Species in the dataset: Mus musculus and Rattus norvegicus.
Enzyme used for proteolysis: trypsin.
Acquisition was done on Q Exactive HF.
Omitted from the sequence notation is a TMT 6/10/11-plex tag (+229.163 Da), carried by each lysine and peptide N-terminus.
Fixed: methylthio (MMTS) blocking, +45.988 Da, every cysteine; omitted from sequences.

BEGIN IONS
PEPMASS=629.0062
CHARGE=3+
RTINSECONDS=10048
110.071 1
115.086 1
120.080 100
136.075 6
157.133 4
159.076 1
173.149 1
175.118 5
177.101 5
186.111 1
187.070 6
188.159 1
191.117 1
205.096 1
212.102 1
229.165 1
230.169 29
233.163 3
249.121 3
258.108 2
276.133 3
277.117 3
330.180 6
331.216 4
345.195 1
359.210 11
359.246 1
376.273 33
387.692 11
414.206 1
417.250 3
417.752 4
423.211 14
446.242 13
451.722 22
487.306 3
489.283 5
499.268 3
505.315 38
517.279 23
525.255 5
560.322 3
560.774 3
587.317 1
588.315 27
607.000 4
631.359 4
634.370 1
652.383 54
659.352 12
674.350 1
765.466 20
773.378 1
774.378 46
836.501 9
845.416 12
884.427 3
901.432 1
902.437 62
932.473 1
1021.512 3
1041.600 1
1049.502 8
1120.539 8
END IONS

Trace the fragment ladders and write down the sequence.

The uncharged mass of the precursor at m/z 629.0062 (3+) is 1883.997 Da.

y ions, from the C-terminus, starting at water plus a proton (19.018):
y1 376.273: +357.255 = K(+229.16)
y2 505.315: +129.042 = E
y3 652.383: +147.068 = F
y4 765.466: +113.083 = L/I
y5 836.501: +71.035 = A
From the last y ion to the intact peptide (MH+): 1048.50 = an open gap

Series: b; read from: N-terminus; start: a proton (1.007):
b1 359.210: +358.203 = E with the terminal +229.16
b2 446.242: +87.032 = S
b3 517.279: +71.037 = A
b4 588.315: +71.036 = A
b5 659.352: +71.037 = A
b6 774.378: +115.026 = D
b7 845.416: +71.038 = A
b8 902.437: +57.021 = G
b9 1049.502: +147.065 = F
b10 1120.539: +71.037 = A

Record: peptide ESAAADAGFALFEK, matched; mass 1884.003 Da, calculated. Note that the steps do not separate L from I.

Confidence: 99%
Fragment ions: 120.080: Imm-F; 159.076: internal SA; 177.101: internal GF-CO; 187.070: internal AD; 205.096: internal GF; 230.169: tag ion; 249.121: internal FE-CO; 258.108: internal AAD; 276.133: internal AGF; 277.117: internal FE; 331.216: a1; 359.210: b1; 359.246: y1-NH3; 376.273: y1; 446.242: b2; 487.306: y2-H2O; 489.283: a3; 499.268: b3-H2O; 505.315: y2; 517.279: b3; 560.322: a4; 588.315: b4; 631.359: a5; 634.370: y3-H2O; 652.383: y3; 659.352: b5; 765.466: y4; 774.378: b6; 836.501: y5; 845.416: b7; 884.427: b8-H2O; 902.437: b8; 1021.512: a9; 1049.502: b9; 1120.539: b10